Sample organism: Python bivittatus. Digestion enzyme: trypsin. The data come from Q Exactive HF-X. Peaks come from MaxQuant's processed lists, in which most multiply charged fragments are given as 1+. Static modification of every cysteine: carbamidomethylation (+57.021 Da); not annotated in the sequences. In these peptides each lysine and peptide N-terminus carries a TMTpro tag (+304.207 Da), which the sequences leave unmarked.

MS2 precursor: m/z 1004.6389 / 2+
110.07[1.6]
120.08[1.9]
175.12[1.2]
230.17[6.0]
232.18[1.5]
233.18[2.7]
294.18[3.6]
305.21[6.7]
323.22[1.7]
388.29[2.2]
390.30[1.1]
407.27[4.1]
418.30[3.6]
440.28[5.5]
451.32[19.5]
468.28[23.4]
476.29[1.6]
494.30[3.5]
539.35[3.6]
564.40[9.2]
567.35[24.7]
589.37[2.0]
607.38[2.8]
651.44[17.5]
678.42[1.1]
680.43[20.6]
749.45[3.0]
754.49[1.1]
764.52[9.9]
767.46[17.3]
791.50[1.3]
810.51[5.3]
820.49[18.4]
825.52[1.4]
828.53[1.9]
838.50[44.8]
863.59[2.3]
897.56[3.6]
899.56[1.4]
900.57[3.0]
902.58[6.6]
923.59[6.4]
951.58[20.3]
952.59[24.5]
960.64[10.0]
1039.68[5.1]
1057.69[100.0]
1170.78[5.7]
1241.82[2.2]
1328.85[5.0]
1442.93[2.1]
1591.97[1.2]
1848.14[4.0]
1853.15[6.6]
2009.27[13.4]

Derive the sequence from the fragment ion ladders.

The neutral mass is 2007.263 Da for the 2+ precursor at m/z 1004.6389.

We read the y series from the C-terminus, starting from water plus a proton (19.018):
y1 451.32: +432.30 = K(+304.21)
y2 564.40: +113.08 = L/I
y3 651.44: +87.04 = S
y4 764.52: +113.08 = L/I
y5 863.59: +99.07 = V
y6 960.64: +97.05 = P
y7 1057.69: +97.05 = P
y8 1170.78: +113.09 = L/I
y9 1241.82: +71.04 = A
y10 1328.85: +87.03 = S
From the final y ion to the whole peptide (MH+): 679.42 = an open gap

Reading the b ions from the N-terminus, with a proton (1.007) as the start:
b1 468.28: +467.27 = Y with the terminal +304.21
b2 567.35: +99.07 = V
b3 680.43: +113.08 = L/I
b4 767.46: +87.03 = S
b5 838.50: +71.04 = A
b6 951.58: +113.08 = L/I

Matched to YVISAIPPVLSLK, 2007.263 Da calc. The mass differences alone cannot distinguish L from I.

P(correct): 99%
Peaks accounted for: y_7 = 1057.69 | b_5 = 838.50 | b_2 = 567.35 | b_1 = 468.28 | b_3 = 680.43 | b_6 = 951.58 | y_1 = 451.32 | b_5-H2O = 820.49 | y_3 = 651.44 | b_4 = 767.46 | y_6 = 960.64 | y_4 = 764.52 | y_2 = 564.40 | intact tag = 305.21 | a_6 = 923.59 | y_8 = 1170.78 | a_1 = 440.28 | a_5 = 810.51 | y_7-H2O = 1039.68 | y_10 = 1328.85 | int(IPPV) = 407.27 | a_2 = 539.35 | int(PPV) = 294.18 | int(PPVLS) = 494.30 | b_4-H2O = 749.45 | int(PPVLSL) = 607.38 | y_5 = 863.59 | y_9 = 1241.82